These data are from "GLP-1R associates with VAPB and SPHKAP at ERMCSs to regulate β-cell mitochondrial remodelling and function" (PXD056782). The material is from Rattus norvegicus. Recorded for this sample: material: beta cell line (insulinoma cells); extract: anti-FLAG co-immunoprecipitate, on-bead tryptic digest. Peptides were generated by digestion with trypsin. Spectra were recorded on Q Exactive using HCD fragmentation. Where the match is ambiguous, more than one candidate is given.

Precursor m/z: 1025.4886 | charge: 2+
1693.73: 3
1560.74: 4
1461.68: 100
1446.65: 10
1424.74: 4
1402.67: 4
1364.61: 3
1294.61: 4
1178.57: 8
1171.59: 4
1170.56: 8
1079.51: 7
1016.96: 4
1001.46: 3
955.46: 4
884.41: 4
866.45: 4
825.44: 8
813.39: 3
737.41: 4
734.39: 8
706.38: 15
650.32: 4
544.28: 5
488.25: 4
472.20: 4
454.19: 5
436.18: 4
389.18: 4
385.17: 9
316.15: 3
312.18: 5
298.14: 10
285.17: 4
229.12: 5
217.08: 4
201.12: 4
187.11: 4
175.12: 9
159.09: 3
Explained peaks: y1 = 175.12; int. SV = 187.11; int. VE-CO = 201.12; b2 = 217.08; int. VE = 229.12; b3-H2O = 298.14; b3 = 316.15; b4-H2O = 385.17; b5-H2O = 472.20; y6 = 734.39; prec-NH3++ = 1016.96; y9 = 1079.51; y10 = 1178.57; y12 = 1364.61; y13 = 1461.68; y14 = 1560.74
Leading candidate: ESVSSVPADVETDESVLMR (0.99)
Modified residues: none
Elemental formula: C84H140N22O35S
Calculated monoisotopic mass: 2048.9572 Da
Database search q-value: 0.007
Protein: Histone RNA hairpin-binding protein (Slbp, A0A9K3Y6R4)
Protein positions: 119-137
Protein's organism: Rattus norvegicus
Precursor neutral mass: 2048.963 Da
Order taken from the database: E1-S2, A8-D9, E11-D13, E14-M18